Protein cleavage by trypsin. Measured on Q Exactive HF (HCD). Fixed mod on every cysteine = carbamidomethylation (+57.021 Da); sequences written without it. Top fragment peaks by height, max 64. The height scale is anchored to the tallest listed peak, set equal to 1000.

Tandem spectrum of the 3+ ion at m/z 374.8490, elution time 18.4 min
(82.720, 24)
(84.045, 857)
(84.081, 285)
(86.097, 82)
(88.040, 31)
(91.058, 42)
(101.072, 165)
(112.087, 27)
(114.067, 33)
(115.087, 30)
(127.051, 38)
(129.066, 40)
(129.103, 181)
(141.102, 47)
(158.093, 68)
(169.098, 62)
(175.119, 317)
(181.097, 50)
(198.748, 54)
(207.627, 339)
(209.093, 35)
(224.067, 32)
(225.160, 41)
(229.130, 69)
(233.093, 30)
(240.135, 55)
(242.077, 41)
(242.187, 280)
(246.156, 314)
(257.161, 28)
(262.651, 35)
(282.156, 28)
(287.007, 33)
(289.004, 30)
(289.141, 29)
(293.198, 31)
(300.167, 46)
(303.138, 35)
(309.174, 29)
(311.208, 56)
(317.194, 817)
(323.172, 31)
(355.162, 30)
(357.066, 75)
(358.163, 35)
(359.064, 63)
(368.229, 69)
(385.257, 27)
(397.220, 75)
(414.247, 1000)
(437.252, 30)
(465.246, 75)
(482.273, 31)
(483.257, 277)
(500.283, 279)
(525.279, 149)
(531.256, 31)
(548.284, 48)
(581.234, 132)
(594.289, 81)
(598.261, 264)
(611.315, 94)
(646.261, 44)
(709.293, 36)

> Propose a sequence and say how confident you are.
KLS(ph)GDQPAAR [very high, 99%]

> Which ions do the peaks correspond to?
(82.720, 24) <unknown>
(84.045, 857) <Imm-Q-NH3>
(84.081, 285) <Imm-K-NH3>
(86.097, 82) <Imm-L/I>
(88.040, 31) <Imm-D>
(91.058, 42) <unknown>
(101.072, 165) <Imm-Q>
(112.087, 27) <Imm-R-NH3>
(114.067, 33) <unknown>
(115.087, 30) <unknown>
(127.051, 38) <unknown>
(129.066, 40) <unknown>
(129.103, 181) <unknown>
(141.102, 47) <internal PA-CO>
(158.093, 68) <y1-NH3>
(169.098, 62) <internal PA>
(175.119, 317) <y1>
(181.097, 50) <unknown>
(198.748, 54) <unknown>
(207.627, 339) <y4²⁺>
(209.093, 35) <unknown>
(224.067, 32) <unknown>
(225.160, 41) <b2-NH3>
(229.130, 69) <y2-NH3>
(233.093, 30) <unknown>
(240.135, 55) <internal PAA>
(242.077, 41) <unknown>
(242.187, 280) <b2>
(246.156, 314) <y2>
(257.161, 28) <unknown>
(262.651, 35) <unknown>
(282.156, 28) <unknown>
(287.007, 33) <unknown>
(289.004, 30) <unknown>
(289.141, 29) <unknown>
(293.198, 31) <unknown>
(300.167, 46) <y3-NH3>
(303.138, 35) <unknown>
(309.174, 29) <unknown>
(311.208, 56) <b3-H3PO4>
(317.194, 817) <y3>
(323.172, 31) <unknown>
(355.162, 30) <unknown>
(357.066, 75) <unknown>
(358.163, 35) <unknown>
(359.064, 63) <unknown>
(368.229, 69) <b4-H3PO4>
(385.257, 27) <unknown>
(397.220, 75) <y4-NH3>
(414.247, 1000) <y4>
(437.252, 30) <unknown>
(465.246, 75) <unknown>
(482.273, 31) <unknown>
(483.257, 277) <b5-H3PO4>
(500.283, 279) <unknown>
(525.279, 149) <y5-NH3>
(531.256, 31) <unknown>
(548.284, 48) <unknown>
(581.234, 132) <b5>
(594.289, 81) <unknown>
(598.261, 264) <unknown>
(611.315, 94) <b6-H3PO4>
(646.261, 44) <unknown>
(709.293, 36) <b6>

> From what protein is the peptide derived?
Treacle protein (TCOF1, Q13428), residues 1348 to 1357.

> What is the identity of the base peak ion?
The peak at m/z 414.247 is the ion y4, which here means the last 4 residues (PAAR), charge 1+.